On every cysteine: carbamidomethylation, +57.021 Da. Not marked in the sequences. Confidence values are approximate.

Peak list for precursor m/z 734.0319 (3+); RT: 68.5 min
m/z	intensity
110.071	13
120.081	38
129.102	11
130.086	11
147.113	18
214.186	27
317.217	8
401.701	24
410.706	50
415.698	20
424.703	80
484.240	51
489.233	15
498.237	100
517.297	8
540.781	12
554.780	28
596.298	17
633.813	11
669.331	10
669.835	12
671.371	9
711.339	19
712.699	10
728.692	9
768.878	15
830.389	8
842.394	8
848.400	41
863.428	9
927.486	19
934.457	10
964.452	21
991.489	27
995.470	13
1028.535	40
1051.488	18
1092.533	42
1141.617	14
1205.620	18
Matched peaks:
m/z 110.07: H immonium
m/z 120.08: F immonium
m/z 129.10: y1-H2O
m/z 130.09: y1-NH3
m/z 147.11: y1
m/z 317.22: y3
m/z 415.70: b7-H2O^2+
m/z 424.70: b7^2+
m/z 489.23: b8-H2O^2+
m/z 498.24: b8^2+
m/z 517.30: y5
m/z 554.78: b9^2+
m/z 596.30: b10-H2O^2+
m/z 633.81: b11^2+
m/z 669.33: b12^2+
m/z 669.84: b12^2+ isotope
m/z 671.37: y7-CH4SO
m/z 711.34: b6
m/z 712.70: precursor-CH4SO^3+
m/z 768.88: b14^2+
m/z 830.39: b7-H2O
m/z 842.39: b15^2+
m/z 848.40: b7
m/z 863.43: y8
m/z 927.49: y10-CH4SO
m/z 934.46: y9
m/z 991.49: y10
m/z 995.47: b8
m/z 1028.54: y11-CH4SO
m/z 1092.53: y11
m/z 1141.62: y12-CH4SO
m/z 1205.62: y12
Candidates:
* EAPREQHFITGAQAM[Oxidation]AEAVK (0.99)
Elemental formula: C94H150N28O31S
Calculated monoisotopic mass: 2199.0743 Da
Mass error: -0.2 ppm
Cleavages seen: 11 of 19

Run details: Recorded for this sample: organism: microbial mat metagenome (Epsilon- and Gammaproteobacteria); material: filamentous microbial biofilm; setting: shallow-water marine gas vent, about 3 m depth; extract: total protein, Laemmli buffer and urea, in-gel trypsin digest; method: label-free nanoLC-MS/MS, C18, Q Exactive HF, data-dependent acquisition. Proteolysis was carried out with trypsin.